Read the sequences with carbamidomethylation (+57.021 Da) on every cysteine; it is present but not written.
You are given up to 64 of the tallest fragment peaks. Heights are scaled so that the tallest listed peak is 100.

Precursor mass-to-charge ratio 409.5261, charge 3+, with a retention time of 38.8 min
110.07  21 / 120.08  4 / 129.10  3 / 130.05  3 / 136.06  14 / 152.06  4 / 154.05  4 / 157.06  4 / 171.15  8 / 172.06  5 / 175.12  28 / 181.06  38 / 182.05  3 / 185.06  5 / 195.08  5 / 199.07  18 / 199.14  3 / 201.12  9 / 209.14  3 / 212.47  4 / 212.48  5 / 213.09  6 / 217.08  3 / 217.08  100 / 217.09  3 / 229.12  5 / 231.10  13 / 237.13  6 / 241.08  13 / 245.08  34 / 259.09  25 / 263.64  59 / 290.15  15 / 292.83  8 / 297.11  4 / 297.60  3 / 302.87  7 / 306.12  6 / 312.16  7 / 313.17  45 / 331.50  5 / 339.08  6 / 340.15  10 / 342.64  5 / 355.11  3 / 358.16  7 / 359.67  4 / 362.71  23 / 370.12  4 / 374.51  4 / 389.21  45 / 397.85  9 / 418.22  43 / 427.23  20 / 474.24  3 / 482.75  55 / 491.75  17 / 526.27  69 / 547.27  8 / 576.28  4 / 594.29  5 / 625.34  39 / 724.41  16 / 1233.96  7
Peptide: DEEEVVHVDR - 99%
Modified residues: none
Monoisotopic mass: 1225.5575 Da
Share of listed intensity explained: 76%
Source protein: Syntaxin-1B (STX1B, P61266)
Organism: Homo sapiens
Neutral mass: 1225.556 Da
Peptide ends: one end was not made by the enzyme
Order taken from the database: D1-E2
Peak labels: 217.08 (a(2)), 526.27 (y(4)), 263.64 (y(4)²⁺), 482.75 (y(8)-H2O²⁺), 389.21 (y(3)), 313.17 (y(5)²⁺), 418.22 (y(7)-H2O²⁺), 625.34 (y(5)), 245.08 (b(2)), 175.12 (y(1)), 259.09 (int. EE), 362.71 (y(6)²⁺), 110.07 (imm(H)), 427.23 (y(7)²⁺), 491.75 (y(8)²⁺), 724.41 (y(6)), 290.15 (y(2)), 241.08 (int. EE-H2O), 231.10 (int. EE-CO), 340.15 (int. EEV-H2O), 201.12 (int. EV-CO), 547.27 (y(9)-H2O²⁺), 171.15 (int. VV-CO), 358.16 (int. EEV), 237.13 (int. VH), 229.12 (int. EV), 209.14 (int. VH-CO), 199.14 (int. VV)

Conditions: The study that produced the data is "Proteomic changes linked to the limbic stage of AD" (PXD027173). Derived from Homo sapiens. Conditions of this sample: material: brain tissue, entorhinal cortex; clinical group: Alzheimer's disease (Braak stage III-IV); extract: Fe(III)-IMAC phosphopeptide enrichment. For digestion, trypsin was used. Acquired on Q Exactive HF with HCD.